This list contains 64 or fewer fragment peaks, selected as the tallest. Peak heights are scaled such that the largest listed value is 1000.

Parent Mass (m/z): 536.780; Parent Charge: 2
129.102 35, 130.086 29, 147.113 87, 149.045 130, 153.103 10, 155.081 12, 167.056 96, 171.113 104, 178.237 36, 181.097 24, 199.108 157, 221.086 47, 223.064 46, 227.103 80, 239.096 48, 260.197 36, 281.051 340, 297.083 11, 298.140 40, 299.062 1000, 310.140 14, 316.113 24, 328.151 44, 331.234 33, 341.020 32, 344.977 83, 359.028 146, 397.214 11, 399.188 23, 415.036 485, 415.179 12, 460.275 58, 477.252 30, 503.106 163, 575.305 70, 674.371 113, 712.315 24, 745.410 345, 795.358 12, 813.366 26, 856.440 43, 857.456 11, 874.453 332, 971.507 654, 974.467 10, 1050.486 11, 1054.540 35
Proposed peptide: TPEAVDEALK
Confidence: 90%
Lower-ranked matches: TPEAVDEAIK 5%
Share of listed intensity explained: 46%; Neutral mass: 1071.545 Da; Order taken from the database: none
Explained peaks (top candidate):
971.507 → y9
745.410 → y7
874.453 → y8
199.108 → b2
674.371 → y6
171.113 → a2
147.113 → y1
227.103 → internal PE
575.305 → y5
460.275 → y4
328.151 → b3
856.440 → y8-18
298.140 → internal PEA
260.197 → y2
129.102 → y1-18
331.234 → y3
477.252 → y9-18^2
130.086 → y1-17
813.366 → b8
181.097 → b2-18
316.113 → internal DEA
399.188 → b4
310.140 → b3-18
795.358 → b8-18

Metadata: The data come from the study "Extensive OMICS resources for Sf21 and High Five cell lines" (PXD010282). Organisms in this study: Spodoptera frugiperda and Trichoplusia ni. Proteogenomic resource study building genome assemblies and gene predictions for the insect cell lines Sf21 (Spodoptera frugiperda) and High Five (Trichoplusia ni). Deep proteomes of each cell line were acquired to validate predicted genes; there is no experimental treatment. The protease used was trypsin. Processing: isotope clusters collapsed and converted to charge 1; other peaks left as measured.